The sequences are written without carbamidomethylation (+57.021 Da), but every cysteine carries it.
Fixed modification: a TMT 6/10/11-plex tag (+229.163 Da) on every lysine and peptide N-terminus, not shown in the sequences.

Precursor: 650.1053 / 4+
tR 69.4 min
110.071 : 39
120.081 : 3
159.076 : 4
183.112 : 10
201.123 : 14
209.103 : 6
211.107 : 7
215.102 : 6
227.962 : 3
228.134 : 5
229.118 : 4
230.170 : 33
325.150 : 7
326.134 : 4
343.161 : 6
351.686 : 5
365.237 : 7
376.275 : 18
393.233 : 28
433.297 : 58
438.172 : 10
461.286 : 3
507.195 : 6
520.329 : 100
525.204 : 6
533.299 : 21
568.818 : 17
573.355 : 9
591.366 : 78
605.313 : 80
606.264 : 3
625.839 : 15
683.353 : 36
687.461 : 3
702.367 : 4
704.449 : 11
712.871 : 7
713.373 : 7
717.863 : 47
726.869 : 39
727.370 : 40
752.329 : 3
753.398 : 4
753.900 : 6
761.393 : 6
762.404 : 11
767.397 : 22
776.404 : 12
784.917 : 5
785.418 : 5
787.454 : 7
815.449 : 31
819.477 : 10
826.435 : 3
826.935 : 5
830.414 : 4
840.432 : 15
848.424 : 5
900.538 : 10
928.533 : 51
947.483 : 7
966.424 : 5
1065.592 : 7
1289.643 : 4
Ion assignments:
| m/z | ion |
|---|---|
| 110.071 | imm H |
| 159.076 | internal-AS |
| 201.123 | internal-DI-CO |
| 209.103 | internal-HA |
| 215.102 | internal-VD |
| 228.134 | internal-VQ |
| 229.118 | internal-DI |
| 230.170 | intact tag |
| 343.161 | internal-QVD |
| 365.237 | a1 |
| 376.275 | y1 |
| 393.233 | b1 |
| 433.297 | y2 |
| 438.172 | internal-HAND |
| 461.286 | internal-PLIH |
| 520.329 | y3 |
| 533.299 | b7(2+) |
| 568.818 | b8(2+) |
| 573.355 | y4-H2O |
| 591.366 | y4 |
| 605.313 | b3 |
| 625.839 | b9(2+) |
| 683.353 | b10(2+) |
| 702.367 | b4 |
| 704.449 | y5 |
| 717.863 | b11-H2O(2+) |
| 726.869 | b11(2+) |
| 727.370 | b11(2+) M+1 |
| 767.397 | b12-H2O(2+) |
| 776.404 | b12(2+) |
| 787.454 | a5 |
| 815.449 | b5 |
| 819.477 | y6 |
| 826.435 | y14-H2O(2+) |
| 826.935 | y14-H2O(2+) M+1 |
| 840.432 | b13(2+) |
| 900.538 | y7-H2O |
| 928.533 | b6 |
| 947.483 | b15(2+) |
| 1065.592 | b7 |
Putative peptide: YPDPLIHANDSVQVDIASGK
Estimated confidence: 0.99
Mods: only the fixed ones
Molecular formula: C110[13C]8H187N27[15N]2O36
Error: +0.7 ppm
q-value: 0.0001
Species: Drosophila melanogaster

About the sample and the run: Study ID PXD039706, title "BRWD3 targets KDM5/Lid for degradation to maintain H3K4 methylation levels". The sample under study is from Drosophila melanogaster. Experimental condition: material: embryos; time: 18-24 h after egg laying; extract: anti-HA immunoprecipitation; mixed conditions: BRWD3-HA IP and Oregon-R control IP, 3 replicates each. Peptides were generated by digestion with trypsin. The peptide ions were fragmented by HCD; the mass spectrometer was Orbitrap Fusion.